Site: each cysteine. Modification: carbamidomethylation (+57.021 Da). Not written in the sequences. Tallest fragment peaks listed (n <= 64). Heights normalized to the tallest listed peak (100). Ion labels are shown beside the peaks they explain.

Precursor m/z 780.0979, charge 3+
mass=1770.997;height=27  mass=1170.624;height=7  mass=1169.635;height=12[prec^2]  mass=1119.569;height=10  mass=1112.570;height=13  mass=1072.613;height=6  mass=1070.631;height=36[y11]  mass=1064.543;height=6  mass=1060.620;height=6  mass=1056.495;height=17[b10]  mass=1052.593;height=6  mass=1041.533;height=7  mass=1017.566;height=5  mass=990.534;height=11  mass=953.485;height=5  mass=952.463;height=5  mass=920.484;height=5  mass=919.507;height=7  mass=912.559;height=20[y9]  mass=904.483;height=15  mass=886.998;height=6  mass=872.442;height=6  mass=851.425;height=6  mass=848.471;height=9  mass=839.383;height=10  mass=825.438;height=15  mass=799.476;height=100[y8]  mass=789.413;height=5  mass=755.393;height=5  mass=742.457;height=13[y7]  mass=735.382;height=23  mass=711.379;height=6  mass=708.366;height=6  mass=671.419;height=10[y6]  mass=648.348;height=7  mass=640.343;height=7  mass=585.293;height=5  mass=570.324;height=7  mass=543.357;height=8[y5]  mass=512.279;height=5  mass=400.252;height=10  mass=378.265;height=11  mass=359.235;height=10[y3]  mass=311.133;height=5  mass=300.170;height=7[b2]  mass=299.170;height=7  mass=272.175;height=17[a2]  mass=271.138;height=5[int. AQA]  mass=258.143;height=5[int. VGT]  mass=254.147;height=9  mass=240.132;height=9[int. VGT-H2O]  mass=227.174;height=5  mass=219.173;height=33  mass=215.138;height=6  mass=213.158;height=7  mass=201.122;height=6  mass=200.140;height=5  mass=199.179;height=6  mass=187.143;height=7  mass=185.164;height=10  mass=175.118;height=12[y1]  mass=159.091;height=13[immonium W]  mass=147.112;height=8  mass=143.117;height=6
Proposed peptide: WLSSPEALDGIVGTLGAQALALR
Est. probability: 90%
Modifications: none
Calculated monoisotopic mass: 2337.2692 Da
Explained intensity: 42%
Protein: Exocyst complex component 3-like protein 2 (EXOC3L2, Q2M3D2)
Residues: 584-606
Organism: Homo sapiens
Measured neutral mass: 2337.272 Da
Stretches of unproven order: W1-L2, S3-G10, I11-V12, G13-T14, A19-L20, A21-L22

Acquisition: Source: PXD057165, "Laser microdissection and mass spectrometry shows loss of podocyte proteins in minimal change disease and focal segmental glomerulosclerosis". The sample analysed here came from Homo sapiens. The sample: material: kidney glomeruli (laser-microdissected, FFPE biopsy); clinical group: membranous nephropathy. Proteins were cut into peptides with trypsin. Instrument of acquisition: Q Exactive.